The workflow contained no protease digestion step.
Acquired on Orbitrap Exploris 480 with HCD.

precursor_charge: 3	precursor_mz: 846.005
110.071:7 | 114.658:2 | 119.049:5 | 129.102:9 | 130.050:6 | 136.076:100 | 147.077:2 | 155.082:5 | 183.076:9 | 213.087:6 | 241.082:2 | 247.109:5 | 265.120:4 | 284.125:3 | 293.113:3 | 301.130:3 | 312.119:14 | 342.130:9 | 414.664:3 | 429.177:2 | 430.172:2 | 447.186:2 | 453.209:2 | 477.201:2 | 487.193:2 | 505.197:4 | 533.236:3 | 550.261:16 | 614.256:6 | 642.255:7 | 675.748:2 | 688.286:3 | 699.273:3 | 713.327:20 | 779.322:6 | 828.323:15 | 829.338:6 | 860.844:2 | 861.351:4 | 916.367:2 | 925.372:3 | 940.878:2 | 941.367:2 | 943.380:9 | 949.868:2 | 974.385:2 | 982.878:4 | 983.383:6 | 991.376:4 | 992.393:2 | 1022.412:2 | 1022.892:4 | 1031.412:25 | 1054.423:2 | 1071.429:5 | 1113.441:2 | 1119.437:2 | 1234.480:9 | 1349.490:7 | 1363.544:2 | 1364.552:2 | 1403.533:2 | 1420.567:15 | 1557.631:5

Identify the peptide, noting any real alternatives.
(-17.03)-QAEYPDEYHGEYQDDYPRDY, 99%

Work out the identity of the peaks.
- 453.209: y(3)
- 550.261: y(4)
- 713.327: y(5)
- 943.380: y(7)
- 1071.429: y(8)
- 1363.544: y(10)
- 1420.567: y(11)
- 1557.631: y(12)
- 779.322: y(12)(2+)
- 860.844: y(13)(2+)
- 925.372: y(14)(2+)
- 982.878: y(15)(2+)
- 1031.412: y(16)(2+)
- 183.076: b(2)
- 312.119: b(3)
- 533.236: y(4)-17
- 1054.423: y(8)-17
- 1403.533: y(11)-17
- 916.367: y(14)-18(2+)
- 1022.412: y(16)-18(2+)
- 1022.892: y(16)-17(2+)
- 155.082: a(2)
- 284.125: a(3)
- 213.087: internal-PD
- 265.120: internal-EY-28
- 293.113: internal-EY
- 301.130: internal-YH
- 342.130: internal-PDE
- 430.172: internal-EYH
- 487.193: internal-EYHG
- 505.197: internal-EYPD
- 642.255: internal-PDEYH
- 699.273: internal-PDEYHG
- 110.071: Imm-H
- 136.076: Imm-Y
- 983.383: y(15)(2+) iso1
- 1364.552: y(10) iso1

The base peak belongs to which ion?
The peak at m/z 136.076 is the ion Imm-Y, which here means the immonium ion of tyrosine.